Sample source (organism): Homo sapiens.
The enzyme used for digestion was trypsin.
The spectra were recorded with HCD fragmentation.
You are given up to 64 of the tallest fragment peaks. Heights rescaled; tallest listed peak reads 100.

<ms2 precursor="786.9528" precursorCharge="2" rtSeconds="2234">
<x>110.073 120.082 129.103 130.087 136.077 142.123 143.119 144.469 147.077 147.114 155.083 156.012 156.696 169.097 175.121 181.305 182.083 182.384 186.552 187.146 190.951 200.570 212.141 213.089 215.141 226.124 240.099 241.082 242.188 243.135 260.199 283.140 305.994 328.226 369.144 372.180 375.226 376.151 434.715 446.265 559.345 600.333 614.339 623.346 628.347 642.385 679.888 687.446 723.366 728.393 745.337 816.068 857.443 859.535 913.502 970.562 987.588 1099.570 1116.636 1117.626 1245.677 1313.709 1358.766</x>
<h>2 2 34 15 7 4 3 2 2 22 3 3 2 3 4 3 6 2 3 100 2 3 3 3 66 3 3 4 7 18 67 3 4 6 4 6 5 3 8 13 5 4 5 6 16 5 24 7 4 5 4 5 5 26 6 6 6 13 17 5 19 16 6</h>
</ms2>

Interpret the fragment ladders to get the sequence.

The 2+ precursor ion, m/z 786.9528, has neutral mass 1571.891 Da.

From the C-terminus, the y series, with water plus one proton (19.018) as its origin:
y1 147.114: +128.096 = K
y2 260.199: +113.085 = L/I
y3 375.226: +115.027 = D
y4 446.265: +71.039 = A
y5 559.345: +113.080 = L/I
y6 687.446: +128.101 = K
y8 859.535: +172.089 = a gap, perhaps A + T
y9 987.588: +128.053 = Q
y10 1116.636: +129.048 = E
y11 1245.677: +129.041 = E
y12 1358.766: +113.089 = L/I
Last y ion to MH+: 214.13 = a gap, perhaps L/I + T

b ladder as read from the N-terminus, with a proton (1.007) as the base:
b2 215.141: +214.134 = a gap, perhaps L/I + T
b3 328.226: +113.085 = L/I
b(n) 1313.709: +985.483 = an unresolved gap
The last b ion falls 241.18 short of MH+ minus water, which corresponds to a gap, perhaps K + L/I

The steps fix <gap 214.134>LEEQ<gap 172.089>KLADLK, where a mass stands for residues that they leave open. L is written for L/I.

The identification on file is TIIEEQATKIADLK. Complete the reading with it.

214.134: TI, 214.132 by calculation
172.089: AT, 172.085 by calculation
The peptide's calculated mass is 1571.877 Da.

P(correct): 99%
Ion assignments:
- 187.146: a2
- 260.199: y2
- 215.141: b2
- 129.103: y1-H2O
- 859.535: y8
- 679.888: y12 2+
- 147.114: y1
- 1245.677: y11
- 243.135: int IE
- 1116.636: y10
- 1313.709: b12
- 130.087: y1-NH3
- 446.265: y4
- 242.188: y2-H2O
- 687.446: y6
- 970.562: y9-NH3
- 372.180: int IEE
- 1358.766: y12
- 328.226: b3
- 623.346: y11 2+
- 987.588: y9
- 375.226: y3
- 559.345: y5
- 614.339: y11-H2O 2+